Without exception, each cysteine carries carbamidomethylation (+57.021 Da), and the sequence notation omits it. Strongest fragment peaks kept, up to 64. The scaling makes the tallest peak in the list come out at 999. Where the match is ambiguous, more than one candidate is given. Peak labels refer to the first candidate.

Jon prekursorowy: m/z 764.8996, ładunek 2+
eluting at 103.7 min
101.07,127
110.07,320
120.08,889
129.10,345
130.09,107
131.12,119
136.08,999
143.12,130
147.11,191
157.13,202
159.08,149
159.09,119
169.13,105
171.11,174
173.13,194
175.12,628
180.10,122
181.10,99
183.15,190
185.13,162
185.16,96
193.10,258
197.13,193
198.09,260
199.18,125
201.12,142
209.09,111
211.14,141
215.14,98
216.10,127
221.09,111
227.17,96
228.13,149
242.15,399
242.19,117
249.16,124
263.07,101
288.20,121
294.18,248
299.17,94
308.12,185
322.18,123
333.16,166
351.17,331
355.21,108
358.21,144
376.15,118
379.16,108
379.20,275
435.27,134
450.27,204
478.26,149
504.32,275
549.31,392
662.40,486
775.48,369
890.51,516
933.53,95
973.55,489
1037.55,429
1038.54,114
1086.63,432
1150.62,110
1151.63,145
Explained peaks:
y1 +R	175.12
y2 +L	288.20
y3 +F	435.27
y4 +N	549.31
y5 +I	662.40
y6 +L	775.48
y7 +D	890.51
y8 +M(+15.99)	1037.55
y9 +L	1150.62
b2 +AS	159.08
b3 +G	216.10
b4 +Y	379.16
y8-CH4SO	973.55
y9-CH4SO	1086.63
b3-H2O	198.09
a4	351.17
internal SGY	308.12
internal LM(+15.99)D	376.15
immonium F	120.08
immonium Y	136.08
y9 13C	1151.63
Assignment: ASGYLM(+15.99)DLINFLR, 99%
Mods: oxidation on M6; Elemental formula: C69H109N17O20S; Calculated monoisotopic mass: 1527.7756 Da; Bonds covered: 11 of 12; From protein: Exocyst complex component 6 (EXOC6, Q8TAG9); Position in protein: 629-641; Precursor neutral mass: 1527.785 Da

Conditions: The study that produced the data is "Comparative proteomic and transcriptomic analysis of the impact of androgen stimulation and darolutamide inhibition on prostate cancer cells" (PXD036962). Species sampled: Homo sapiens. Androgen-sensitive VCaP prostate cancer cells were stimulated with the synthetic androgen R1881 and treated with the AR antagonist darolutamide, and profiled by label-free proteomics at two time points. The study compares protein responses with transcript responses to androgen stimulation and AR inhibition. Experimental condition: strain: VCaP; material: prostate cancer cell line. Peptides were produced with trypsin as the protease. MS instrument: Q Exactive Plus | fragmentation: HCD.